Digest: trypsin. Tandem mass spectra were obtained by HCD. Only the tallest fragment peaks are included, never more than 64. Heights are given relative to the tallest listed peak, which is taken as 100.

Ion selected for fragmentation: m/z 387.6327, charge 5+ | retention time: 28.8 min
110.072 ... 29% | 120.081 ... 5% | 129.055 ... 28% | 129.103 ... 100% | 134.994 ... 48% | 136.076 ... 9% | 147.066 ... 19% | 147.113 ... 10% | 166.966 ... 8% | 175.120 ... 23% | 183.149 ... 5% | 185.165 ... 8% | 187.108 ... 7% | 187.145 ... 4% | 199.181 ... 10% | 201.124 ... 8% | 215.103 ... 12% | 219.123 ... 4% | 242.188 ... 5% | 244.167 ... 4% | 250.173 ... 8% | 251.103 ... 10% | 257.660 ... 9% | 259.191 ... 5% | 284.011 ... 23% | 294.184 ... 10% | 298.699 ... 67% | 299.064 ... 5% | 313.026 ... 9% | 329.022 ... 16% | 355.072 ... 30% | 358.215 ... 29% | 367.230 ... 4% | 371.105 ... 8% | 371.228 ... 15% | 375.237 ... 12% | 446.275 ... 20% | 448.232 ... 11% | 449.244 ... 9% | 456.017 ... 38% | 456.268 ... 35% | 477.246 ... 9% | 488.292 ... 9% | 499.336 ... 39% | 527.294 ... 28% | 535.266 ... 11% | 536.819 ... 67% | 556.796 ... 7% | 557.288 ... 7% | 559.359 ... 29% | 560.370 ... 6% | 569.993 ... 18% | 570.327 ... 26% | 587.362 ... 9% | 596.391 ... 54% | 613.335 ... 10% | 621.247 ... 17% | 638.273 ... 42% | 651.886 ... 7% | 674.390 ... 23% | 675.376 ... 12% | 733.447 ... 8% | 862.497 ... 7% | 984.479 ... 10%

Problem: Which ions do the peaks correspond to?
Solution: immonium H at 110.072, immonium Y at 136.076, y1+ at 175.120, a2+ at 199.181, y4++ at 250.173, internal PPV at 294.184, y5++ at 298.699, b9+++ at 358.215, y6++ at 367.230, internal PLEH at 477.246, y8++ at 488.292, y4+ at 499.336, y13+++ at 527.294, b9++ at 536.819, y14+++ at 569.993, y14+++ isotope at 570.327, y5+ at 596.391, y6+ at 733.447, b7+ at 862.497

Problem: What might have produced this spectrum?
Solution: ILKDYTKPLEHPPVKR
Est. probability: 0.99
Alternatives: none close